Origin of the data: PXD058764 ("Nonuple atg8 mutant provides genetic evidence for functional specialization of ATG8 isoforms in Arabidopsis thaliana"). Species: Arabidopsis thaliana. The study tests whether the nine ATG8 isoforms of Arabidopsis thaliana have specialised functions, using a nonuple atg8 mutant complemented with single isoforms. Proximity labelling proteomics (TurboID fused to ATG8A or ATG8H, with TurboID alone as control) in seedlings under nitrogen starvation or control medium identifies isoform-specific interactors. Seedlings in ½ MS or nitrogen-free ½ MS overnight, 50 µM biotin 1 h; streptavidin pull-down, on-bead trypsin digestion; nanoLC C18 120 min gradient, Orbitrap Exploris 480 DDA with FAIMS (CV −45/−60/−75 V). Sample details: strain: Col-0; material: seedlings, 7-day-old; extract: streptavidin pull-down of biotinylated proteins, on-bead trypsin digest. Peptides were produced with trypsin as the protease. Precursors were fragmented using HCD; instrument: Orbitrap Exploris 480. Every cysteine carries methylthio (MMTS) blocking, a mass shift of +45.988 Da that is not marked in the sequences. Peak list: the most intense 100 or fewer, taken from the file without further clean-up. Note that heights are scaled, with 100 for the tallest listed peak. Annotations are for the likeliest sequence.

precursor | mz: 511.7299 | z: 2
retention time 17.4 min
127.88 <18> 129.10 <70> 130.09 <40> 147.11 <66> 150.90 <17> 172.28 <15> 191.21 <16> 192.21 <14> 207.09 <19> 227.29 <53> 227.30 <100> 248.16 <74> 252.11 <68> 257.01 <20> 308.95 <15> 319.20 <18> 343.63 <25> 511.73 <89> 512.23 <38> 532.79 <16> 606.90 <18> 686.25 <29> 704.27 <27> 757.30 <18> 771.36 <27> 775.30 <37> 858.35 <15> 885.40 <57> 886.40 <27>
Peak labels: [(147.11, "y1+ +K"), (248.16, "y2+ +T"), (319.20, "y3+ +A"), (771.36, "y7+"), (885.40, "y8+ +N"), (252.11, "b2+ +HN"), (704.27, "b6+"), (775.30, "b7+ +A"), (129.10, "y1-H2O+"), (130.09, "y1-NH3+"), (686.25, "b6-H2O+"), (343.63, "b6-H2O++"), (757.30, "b7-H2O+"), (858.35, "b8-H2O+"), (511.73, "prec++"), (512.23, "prec++ M+1"), (886.40, "y8+ M+1")]
Interpretation: HNDSYSATK, probability 99%
Calculated monoisotopic mass: 1021.4465 Da
Explained intensity: 69%
Bond coverage: 5 of 8
Neutral mass: 1021.445 Da
Residues whose order the peaks leave open: D3-S6